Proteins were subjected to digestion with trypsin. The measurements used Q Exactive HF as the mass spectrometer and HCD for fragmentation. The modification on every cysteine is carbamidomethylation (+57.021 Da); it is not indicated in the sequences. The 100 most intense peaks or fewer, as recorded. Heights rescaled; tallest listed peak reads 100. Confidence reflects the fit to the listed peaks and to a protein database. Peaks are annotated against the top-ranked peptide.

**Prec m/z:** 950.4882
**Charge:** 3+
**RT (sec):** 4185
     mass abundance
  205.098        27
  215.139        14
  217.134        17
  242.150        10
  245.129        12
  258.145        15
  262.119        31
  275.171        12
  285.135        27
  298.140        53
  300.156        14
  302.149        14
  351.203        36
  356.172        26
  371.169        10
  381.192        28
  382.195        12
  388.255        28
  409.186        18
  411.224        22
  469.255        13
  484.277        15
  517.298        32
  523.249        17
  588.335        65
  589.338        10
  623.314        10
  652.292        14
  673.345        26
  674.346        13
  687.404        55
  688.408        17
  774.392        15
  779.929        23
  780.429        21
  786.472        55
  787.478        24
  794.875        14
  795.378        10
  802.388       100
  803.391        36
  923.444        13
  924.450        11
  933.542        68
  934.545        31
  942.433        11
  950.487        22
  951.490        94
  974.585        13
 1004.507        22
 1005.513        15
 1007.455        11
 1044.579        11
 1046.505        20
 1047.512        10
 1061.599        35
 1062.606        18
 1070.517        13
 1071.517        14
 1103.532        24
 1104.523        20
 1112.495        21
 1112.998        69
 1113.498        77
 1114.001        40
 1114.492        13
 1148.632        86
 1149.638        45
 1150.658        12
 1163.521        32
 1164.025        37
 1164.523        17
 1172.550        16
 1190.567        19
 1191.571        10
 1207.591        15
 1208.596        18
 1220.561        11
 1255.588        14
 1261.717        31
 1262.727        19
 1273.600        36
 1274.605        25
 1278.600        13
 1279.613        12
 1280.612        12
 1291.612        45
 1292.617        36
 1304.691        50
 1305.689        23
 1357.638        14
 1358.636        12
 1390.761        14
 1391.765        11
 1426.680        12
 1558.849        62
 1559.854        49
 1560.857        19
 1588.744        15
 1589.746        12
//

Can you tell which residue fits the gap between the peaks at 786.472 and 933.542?
A difference of 147.070 is observed; it matches phenylalanine (F), residue mass 147.068.

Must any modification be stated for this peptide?
None to report.

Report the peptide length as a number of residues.
The peptide has 26 residues.

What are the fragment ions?
ion	m/z
y2 +QK	275.171
y3 +L	388.255
y4 +E	517.298
y5 +A	588.335
y6 +V	687.404
y7 +V	786.472
y8 +F	933.542
y9 +Q	1061.599
y10 +S	1148.632
y11 +L	1261.717
y12 +E	1390.761
y14 +PA	1558.849
y14²⁺	779.929
b2 +FH	285.135
b3 +A	356.172
b4 +L	469.255
b6 +GF	673.345
b7 +E	802.388
b9 +PF	1046.505
b10 +G	1103.532
b11 +S	1190.567
b12 +T	1291.612
b15 +PAE	1588.744
b15²⁺	794.875
y2-NH3	258.145
y9-NH3	1044.579
b11-H2O	1172.550
b12-H2O	1273.600
a7	774.392
parent³⁺	950.487
internal GF	205.098
internal PF-CO	217.134
internal LQ	242.150
internal PF	245.129
internal PAE	298.140
internal VAE	300.156
internal PFG	302.149
internal PAEL	411.224
y5+i	589.338
b6+i	674.346
y6+i	688.408
y14²⁺+i	780.429
y7+i	787.478
b15²⁺+i	795.378
b7+i	803.391
y8+i	934.545
b9+i	1047.512
y9+i	1062.606
y10+i	1149.638
b11+i	1191.571
y11+i	1262.727
b12-H2O+i	1274.605
b12+i	1292.617
y12+i	1391.765
y14+i	1559.854
y14+2i	1560.857
b15+i	1589.746

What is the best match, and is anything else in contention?
#1 FHALGFEPFGSTPAELSQFVVAELQK - firm

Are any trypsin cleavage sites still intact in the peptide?
Zero missed sites.